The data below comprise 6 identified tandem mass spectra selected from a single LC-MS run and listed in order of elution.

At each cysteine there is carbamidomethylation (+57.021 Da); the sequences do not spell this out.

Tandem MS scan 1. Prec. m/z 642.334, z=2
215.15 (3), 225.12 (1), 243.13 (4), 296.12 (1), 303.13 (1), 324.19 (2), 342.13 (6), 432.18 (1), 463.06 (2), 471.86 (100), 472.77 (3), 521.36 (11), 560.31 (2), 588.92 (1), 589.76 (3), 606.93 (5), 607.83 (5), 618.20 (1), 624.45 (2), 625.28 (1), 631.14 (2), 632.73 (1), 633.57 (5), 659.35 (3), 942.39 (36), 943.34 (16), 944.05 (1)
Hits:
1. ELVPGEVQEQR (99%)
Elemental formula: C54H90N16O20
Bond coverage: 6 of 10
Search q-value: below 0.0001
What each peak is:
215.15 3 a2
225.12 1 b2-H2O
243.13 4 b2
296.12 1 unknown
303.13 1 y2
324.19 2 b3-H2O
342.13 6 b3
432.18 1 y3
463.06 2 unknown
471.86 100 y8 2+
472.77 3 unknown
521.36 11 y9 2+
560.31 2 y4
588.92 1 unknown
589.76 3 unknown
606.93 5 unknown
607.83 5 unknown
618.20 1 unknown
624.45 2 unknown
625.28 1 unknown
631.14 2 unknown
632.73 1 unknown
633.57 5 unknown
659.35 3 y5
942.39 36 y8
943.34 16 y8 M+1
944.05 1 unknown

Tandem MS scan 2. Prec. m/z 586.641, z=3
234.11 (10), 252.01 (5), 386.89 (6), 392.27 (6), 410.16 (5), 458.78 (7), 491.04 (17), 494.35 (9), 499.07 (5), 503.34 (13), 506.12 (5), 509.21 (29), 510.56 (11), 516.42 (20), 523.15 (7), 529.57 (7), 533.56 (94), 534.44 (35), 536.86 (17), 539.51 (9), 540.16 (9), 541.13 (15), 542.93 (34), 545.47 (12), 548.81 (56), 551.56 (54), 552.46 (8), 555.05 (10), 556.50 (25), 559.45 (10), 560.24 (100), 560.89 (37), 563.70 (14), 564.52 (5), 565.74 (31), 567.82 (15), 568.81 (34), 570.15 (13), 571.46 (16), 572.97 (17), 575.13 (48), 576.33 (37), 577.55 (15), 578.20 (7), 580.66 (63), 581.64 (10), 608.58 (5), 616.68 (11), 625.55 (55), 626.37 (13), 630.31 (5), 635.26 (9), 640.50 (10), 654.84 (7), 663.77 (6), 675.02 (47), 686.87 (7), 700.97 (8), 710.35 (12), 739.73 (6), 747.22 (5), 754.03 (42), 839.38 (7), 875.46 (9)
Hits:
1. GGHSAVPSPGSAIHQLSR (90%)
Elemental formula: C74H120N26O24
Bond coverage: 7 of 17
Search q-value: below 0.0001
What each peak is:
234.11 10 b3-H2O
252.01 5 b3
386.89 6 unknown
392.27 6 b5-H2O
410.16 5 b5
458.78 7 b11-H2O 2+
491.04 17 unknown
494.35 9 unknown
499.07 5 unknown
503.34 13 y4 or b12 2+
506.12 5 unknown
509.21 29 b6
510.56 11 unknown
516.42 20 unknown
523.15 7 unknown
529.57 7 unknown
533.56 94 y10 2+
534.44 35 unknown
536.86 17 unknown
539.51 9 unknown
540.16 9 unknown
541.13 15 unknown
542.93 34 unknown
545.47 12 unknown
548.81 56 y16 3+
551.56 54 unknown
552.46 8 unknown
555.05 10 unknown
556.50 25 unknown
559.45 10 unknown
560.24 100 b13 2+
560.89 37 unknown
563.70 14 unknown
564.52 5 unknown
565.74 31 unknown
567.82 15 y17 3+ or y11-H2O 2+
568.81 34 unknown
570.15 13 unknown
571.46 16 unknown
572.97 17 unknown
575.13 48 unknown
576.33 37 unknown
577.55 15 unknown
578.20 7 unknown
580.66 63 parent-H2O 3+
581.64 10 unknown
608.58 5 unknown
616.68 11 unknown
625.55 55 y12 2+
626.37 13 unknown
630.31 5 unknown
635.26 9 unknown
640.50 10 y5
654.84 7 unknown
663.77 6 unknown
675.02 47 y13 2+
686.87 7 unknown
700.97 8 unknown
710.35 12 y14 2+
739.73 6 unknown
747.22 5 unknown
754.03 42 y15 2+
839.38 7 unknown
875.46 9 unknown

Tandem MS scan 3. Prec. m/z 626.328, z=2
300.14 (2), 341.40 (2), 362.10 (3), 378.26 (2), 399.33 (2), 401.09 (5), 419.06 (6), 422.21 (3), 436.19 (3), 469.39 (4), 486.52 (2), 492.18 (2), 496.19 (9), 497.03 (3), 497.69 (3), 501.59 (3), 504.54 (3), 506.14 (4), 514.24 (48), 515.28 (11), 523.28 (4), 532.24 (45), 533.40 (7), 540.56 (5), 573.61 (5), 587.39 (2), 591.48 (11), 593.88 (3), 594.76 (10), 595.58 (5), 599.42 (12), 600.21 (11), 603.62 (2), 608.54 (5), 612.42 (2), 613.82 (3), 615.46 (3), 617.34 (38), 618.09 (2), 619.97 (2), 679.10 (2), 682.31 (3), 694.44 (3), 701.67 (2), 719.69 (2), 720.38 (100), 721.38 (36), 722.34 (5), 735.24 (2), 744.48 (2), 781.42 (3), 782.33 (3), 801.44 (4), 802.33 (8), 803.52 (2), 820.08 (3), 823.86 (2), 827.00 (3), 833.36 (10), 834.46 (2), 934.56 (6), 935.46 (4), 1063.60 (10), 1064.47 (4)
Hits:
1. TSETIPYDVVK (90%)
Elemental formula: C56H90N12O20
Bond coverage: 4 of 10
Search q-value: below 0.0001
What each peak is:
300.14 2 b3-H2O
341.40 2 unknown
362.10 3 unknown
378.26 2 unknown
399.33 2 unknown
401.09 5 b4-H2O
419.06 6 unknown
422.21 3 unknown
436.19 3 unknown
469.39 4 unknown
486.52 2 unknown
492.18 2 unknown
496.19 9 unknown
497.03 3 unknown
497.69 3 unknown
501.59 3 unknown
504.54 3 unknown
506.14 4 unknown
514.24 48 b5-H2O
515.28 11 b5-H2O M+1
523.28 4 unknown
532.24 45 b5
533.40 7 b5 M+1
540.56 5 unknown
573.61 5 unknown
587.39 2 unknown
591.48 11 unknown
593.88 3 unknown
594.76 10 unknown
595.58 5 unknown
599.42 12 unknown
600.21 11 unknown
603.62 2 unknown
608.54 5 unknown
612.42 2 unknown
613.82 3 unknown
615.46 3 unknown
617.34 38 parent-H2O 2+
618.09 2 unknown
619.97 2 unknown
679.10 2 unknown
682.31 3 unknown
694.44 3 unknown
701.67 2 unknown
719.69 2 unknown
720.38 100 y6
721.38 36 y6 M+1
722.34 5 unknown
735.24 2 unknown
744.48 2 unknown
781.42 3 unknown
782.33 3 unknown
801.44 4 unknown
802.33 8 unknown
803.52 2 unknown
820.08 3 unknown
823.86 2 unknown
827.00 3 unknown
833.36 10 y7
834.46 2 y7 M+1
934.56 6 y8
935.46 4 y8 M+1
1063.60 10 y9
1064.47 4 y9 M+1

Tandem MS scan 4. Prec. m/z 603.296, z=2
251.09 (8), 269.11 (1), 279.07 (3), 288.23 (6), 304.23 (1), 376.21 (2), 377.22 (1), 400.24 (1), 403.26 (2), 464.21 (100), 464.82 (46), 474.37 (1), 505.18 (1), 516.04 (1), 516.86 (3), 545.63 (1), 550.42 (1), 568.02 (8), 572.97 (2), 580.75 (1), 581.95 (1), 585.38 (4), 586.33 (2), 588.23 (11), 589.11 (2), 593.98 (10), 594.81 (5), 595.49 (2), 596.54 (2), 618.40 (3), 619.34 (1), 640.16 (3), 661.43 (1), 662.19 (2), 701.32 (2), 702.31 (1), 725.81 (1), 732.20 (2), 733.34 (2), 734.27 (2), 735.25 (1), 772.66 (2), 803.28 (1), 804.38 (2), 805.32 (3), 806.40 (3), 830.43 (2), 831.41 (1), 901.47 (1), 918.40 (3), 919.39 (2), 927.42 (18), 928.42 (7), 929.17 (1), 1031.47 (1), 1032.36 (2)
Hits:
1. DYPELNADLR (99%)
Elemental formula: C52H80N14O19
Bond coverage: 4 of 9
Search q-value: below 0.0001
What each peak is:
251.09 8 a2
269.11 1 unknown
279.07 3 b2
288.23 6 y2
304.23 1 unknown
376.21 2 unknown
377.22 1 unknown
400.24 1 unknown
403.26 2 unknown
464.21 100 y8 2+
464.82 46 unknown
474.37 1 unknown
505.18 1 unknown
516.04 1 unknown
516.86 3 unknown
545.63 1 unknown
550.42 1 unknown
568.02 8 unknown
572.97 2 unknown
580.75 1 unknown
581.95 1 unknown
585.38 4 unknown
586.33 2 unknown
588.23 11 y5
589.11 2 y5 M+1
593.98 10 parent-H2O 2+
594.81 5 unknown
595.49 2 unknown
596.54 2 unknown
618.40 3 b5
619.34 1 b5 M+1
640.16 3 unknown
661.43 1 unknown
662.19 2 unknown
701.32 2 y6
702.31 1 y6 M+1
725.81 1 unknown
732.20 2 unknown
733.34 2 unknown
734.27 2 unknown
735.25 1 unknown
772.66 2 unknown
803.28 1 unknown
804.38 2 unknown
805.32 3 unknown
806.40 3 unknown
830.43 2 unknown
831.41 1 unknown
901.47 1 unknown
918.40 3 b8
919.39 2 unknown
927.42 18 y8
928.42 7 y8 M+1
929.17 1 unknown
1031.47 1 unknown
1032.36 2 unknown

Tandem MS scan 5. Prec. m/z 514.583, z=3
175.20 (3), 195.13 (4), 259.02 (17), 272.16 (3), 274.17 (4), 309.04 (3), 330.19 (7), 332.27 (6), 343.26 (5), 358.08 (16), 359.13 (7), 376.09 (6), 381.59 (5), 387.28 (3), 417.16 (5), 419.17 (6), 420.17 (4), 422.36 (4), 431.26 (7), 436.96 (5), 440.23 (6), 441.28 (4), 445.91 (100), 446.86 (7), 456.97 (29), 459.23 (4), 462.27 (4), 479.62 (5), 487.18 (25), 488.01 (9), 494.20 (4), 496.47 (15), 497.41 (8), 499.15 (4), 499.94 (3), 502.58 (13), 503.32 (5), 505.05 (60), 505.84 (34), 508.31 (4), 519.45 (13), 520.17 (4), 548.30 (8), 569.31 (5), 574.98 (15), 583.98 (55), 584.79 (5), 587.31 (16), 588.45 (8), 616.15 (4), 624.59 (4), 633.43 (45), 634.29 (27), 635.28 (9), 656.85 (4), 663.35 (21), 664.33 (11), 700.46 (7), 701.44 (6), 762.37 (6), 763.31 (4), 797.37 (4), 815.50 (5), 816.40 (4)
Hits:
1. EM(+15.99)VEFKVDEFPR (99%)
Elemental formula: C69H104N16O22S
Bond coverage: 9 of 11
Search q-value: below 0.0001
From protein: Acetyl-CoA acetyltransferase (B2M23_01195, A0AAC9QRC8)
Protein positions: 210-221
Organism: Eubacterium limosum
What each peak is:
175.20 3 y1
195.13 4 unknown
259.02 17 b2-H2O
272.16 3 y2
274.17 4 unknown
309.04 3 unknown
330.19 7 unknown
332.27 6 unknown
343.26 5 unknown
358.08 16 b3-H2O
359.13 7 unknown
376.09 6 b3
381.59 5 unknown
387.28 3 unknown
417.16 5 unknown
419.17 6 y3
420.17 4 unknown
422.36 4 unknown
431.26 7 unknown
436.96 5 unknown
440.23 6 b7 2+
441.28 4 unknown
445.91 100 y7 2+
446.86 7 unknown
456.97 29 unknown
459.23 4 unknown
462.27 4 unknown
479.62 5 unknown
487.18 25 b4-H2O
488.01 9 b4-H2O M+1
494.20 4 unknown
496.47 15 unknown
497.41 8 unknown
499.15 4 unknown
499.94 3 unknown
502.58 13 unknown
503.32 5 unknown
505.05 60 b4
505.84 34 unknown
508.31 4 unknown
519.45 13 y8 2+
520.17 4 unknown
548.30 8 y4
569.31 5 unknown
574.98 15 y9-H2O 2+
583.98 55 y9 2+
584.79 5 unknown
587.31 16 unknown
588.45 8 unknown
616.15 4 unknown
624.59 4 unknown
633.43 45 y10 2+
634.29 27 unknown
635.28 9 unknown
656.85 4 unknown
663.35 21 y5
664.33 11 y5 M+1
700.46 7 unknown
701.44 6 unknown
762.37 6 unknown
763.31 4 unknown
797.37 4 unknown
815.50 5 unknown
816.40 4 unknown

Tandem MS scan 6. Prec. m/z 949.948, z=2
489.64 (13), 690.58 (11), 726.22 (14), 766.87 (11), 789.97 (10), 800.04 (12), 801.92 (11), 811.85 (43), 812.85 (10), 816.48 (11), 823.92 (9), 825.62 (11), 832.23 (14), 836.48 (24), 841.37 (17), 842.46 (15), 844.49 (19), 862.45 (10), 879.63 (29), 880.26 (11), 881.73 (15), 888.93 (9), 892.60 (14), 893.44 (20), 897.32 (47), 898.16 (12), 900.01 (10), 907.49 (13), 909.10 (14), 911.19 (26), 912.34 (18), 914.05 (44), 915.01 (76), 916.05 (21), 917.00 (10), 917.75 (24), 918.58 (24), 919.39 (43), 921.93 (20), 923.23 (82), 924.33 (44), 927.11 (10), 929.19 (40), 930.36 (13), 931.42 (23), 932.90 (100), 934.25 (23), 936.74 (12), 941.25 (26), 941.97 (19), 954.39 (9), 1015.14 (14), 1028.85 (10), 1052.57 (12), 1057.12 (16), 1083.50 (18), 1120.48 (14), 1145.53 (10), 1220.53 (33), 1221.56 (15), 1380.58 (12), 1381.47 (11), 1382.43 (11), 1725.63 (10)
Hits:
1. IYGNACHEIFNEYIR (90%)
Elemental formula: C85H123N23O25S
Bond coverage: 7 of 14
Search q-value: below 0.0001
What each peak is:
489.64 13 unknown
690.58 11 unknown
726.22 14 unknown
766.87 11 unknown
789.97 10 unknown
800.04 12 unknown
801.92 11 unknown
811.85 43 y13 2+
812.85 10 unknown
816.48 11 b7
823.92 9 unknown
825.62 11 unknown
832.23 14 unknown
836.48 24 unknown
841.37 17 y6
842.46 15 unknown
844.49 19 unknown
862.45 10 unknown
879.63 29 unknown
880.26 11 unknown
881.73 15 unknown
888.93 9 unknown
892.60 14 unknown
893.44 20 y14 2+
897.32 47 unknown
898.16 12 unknown
900.01 10 unknown
907.49 13 unknown
909.10 14 unknown
911.19 26 unknown
912.34 18 unknown
914.05 44 unknown
915.01 76 unknown
916.05 21 unknown
917.00 10 unknown
917.75 24 unknown
918.58 24 unknown
919.39 43 unknown
921.93 20 unknown
923.23 82 unknown
924.33 44 unknown
927.11 10 unknown
929.19 40 unknown
930.36 13 unknown
931.42 23 unknown
932.90 100 unknown
934.25 23 unknown
936.74 12 unknown
941.25 26 parent-H2O 2+
941.97 19 unknown
954.39 9 y7
1015.14 14 unknown
1028.85 10 unknown
1052.57 12 unknown
1057.12 16 unknown
1083.50 18 y8
1120.48 14 unknown
1145.53 10 unknown
1220.53 33 y9
1221.56 15 y9 M+1
1380.58 12 y10
1381.47 11 y10 M+1
1382.43 11 unknown
1725.63 10 unknown

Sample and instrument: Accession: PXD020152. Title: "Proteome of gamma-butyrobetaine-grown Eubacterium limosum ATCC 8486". Taxonomy: Eubacterium limosum. Conditions of this sample: strain: ATCC 8486; genome: CP019962.1; material: cells; treatment: gamma-butyrobetaine as growth substrate; dose: 50 mM; medium: defined anaerobic low salt medium. The digesting enzyme was trypsin. Acquisition instrument: Orbitrap Fusion. The fragment scans are low resolution (about ±0.5 m/z).